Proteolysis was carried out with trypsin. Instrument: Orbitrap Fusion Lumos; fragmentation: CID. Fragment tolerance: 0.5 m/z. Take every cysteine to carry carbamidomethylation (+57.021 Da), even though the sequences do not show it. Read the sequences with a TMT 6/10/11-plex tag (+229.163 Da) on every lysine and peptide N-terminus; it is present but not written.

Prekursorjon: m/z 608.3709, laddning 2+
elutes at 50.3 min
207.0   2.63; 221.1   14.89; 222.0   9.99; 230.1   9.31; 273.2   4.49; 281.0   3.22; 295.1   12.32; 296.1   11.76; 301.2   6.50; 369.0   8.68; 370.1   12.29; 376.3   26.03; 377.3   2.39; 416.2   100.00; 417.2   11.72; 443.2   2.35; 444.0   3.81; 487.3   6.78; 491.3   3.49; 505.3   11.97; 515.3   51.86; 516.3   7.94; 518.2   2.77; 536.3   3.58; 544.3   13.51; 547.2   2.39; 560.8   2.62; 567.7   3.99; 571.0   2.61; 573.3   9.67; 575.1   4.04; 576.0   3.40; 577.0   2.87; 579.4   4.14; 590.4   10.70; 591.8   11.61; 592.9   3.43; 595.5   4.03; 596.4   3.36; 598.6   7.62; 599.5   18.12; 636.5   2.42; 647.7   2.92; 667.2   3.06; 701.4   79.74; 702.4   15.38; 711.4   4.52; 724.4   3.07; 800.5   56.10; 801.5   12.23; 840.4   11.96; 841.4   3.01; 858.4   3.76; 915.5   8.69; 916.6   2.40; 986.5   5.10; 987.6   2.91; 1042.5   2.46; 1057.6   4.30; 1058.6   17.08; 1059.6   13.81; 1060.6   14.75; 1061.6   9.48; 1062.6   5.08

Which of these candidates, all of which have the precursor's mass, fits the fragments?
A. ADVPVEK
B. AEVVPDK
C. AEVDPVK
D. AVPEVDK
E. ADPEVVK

A
The b and y ions that match come to 10 for A, 5 for B, 4 for C, 6 for D and 6 for E.

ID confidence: 90%
Annotated peaks: 273.2 a1 | 301.2 b1 | 376.3 y1 | 377.3 y1 iso1 | 416.2 b2 | 417.2 b2 iso1 | 505.3 y2 | 515.3 b3 | 516.3 b3 iso1 | 599.5 precursor-H2O++ | 701.4 y4 | 702.4 y4 iso1 | 711.4 b5 | 800.5 y5 | 801.5 y5 iso1 | 840.4 b6 | 841.4 b6 iso1 | 915.5 y6 | 916.6 y6 iso1